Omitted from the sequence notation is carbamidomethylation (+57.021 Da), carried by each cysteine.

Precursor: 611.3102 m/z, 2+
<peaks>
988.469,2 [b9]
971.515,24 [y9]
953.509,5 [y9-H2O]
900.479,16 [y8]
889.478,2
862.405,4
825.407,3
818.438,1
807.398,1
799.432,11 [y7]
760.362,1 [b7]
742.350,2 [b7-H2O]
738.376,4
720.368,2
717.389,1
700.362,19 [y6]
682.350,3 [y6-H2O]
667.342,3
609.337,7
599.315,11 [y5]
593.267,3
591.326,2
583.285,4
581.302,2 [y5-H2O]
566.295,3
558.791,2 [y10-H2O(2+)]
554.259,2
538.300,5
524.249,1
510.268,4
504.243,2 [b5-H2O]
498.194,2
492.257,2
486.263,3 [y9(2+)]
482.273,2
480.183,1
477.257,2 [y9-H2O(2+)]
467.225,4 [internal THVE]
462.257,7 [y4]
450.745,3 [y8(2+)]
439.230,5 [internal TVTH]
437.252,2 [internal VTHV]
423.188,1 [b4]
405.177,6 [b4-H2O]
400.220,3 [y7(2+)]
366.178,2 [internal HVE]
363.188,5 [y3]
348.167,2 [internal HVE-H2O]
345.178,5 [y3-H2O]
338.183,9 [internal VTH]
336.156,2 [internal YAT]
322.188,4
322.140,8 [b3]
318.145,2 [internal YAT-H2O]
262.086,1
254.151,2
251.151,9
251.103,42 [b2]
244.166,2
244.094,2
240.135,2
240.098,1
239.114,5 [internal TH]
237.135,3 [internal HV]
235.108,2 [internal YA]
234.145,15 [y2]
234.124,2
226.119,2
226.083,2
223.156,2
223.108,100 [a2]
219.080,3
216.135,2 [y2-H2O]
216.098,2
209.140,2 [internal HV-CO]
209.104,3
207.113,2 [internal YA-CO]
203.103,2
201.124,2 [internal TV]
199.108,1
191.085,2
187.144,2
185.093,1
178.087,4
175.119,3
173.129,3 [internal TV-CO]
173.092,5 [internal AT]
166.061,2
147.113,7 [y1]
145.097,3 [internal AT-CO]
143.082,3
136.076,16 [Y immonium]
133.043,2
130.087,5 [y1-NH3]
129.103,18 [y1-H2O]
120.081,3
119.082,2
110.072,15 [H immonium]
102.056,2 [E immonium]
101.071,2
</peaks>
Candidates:
1. SYATVTHVESK (99%)
Modified residues: none
Molecular formula: C53H84N14O19
Intensity explained: 77%
Cleavages seen: 9 of 10
Source protein: Tight junction protein ZO-1-like isoform X1 (LOC116307187, A0A6P8J083)
Residues whose order the peaks leave open: S1-Y2

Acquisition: Source organism: Actinia fragacea. Sample conditions: extract: SDT buffer protein extract, trypsin digest. The digestion used trypsin. Instrument used: Q Exactive HF. Fragmentation used: HCD.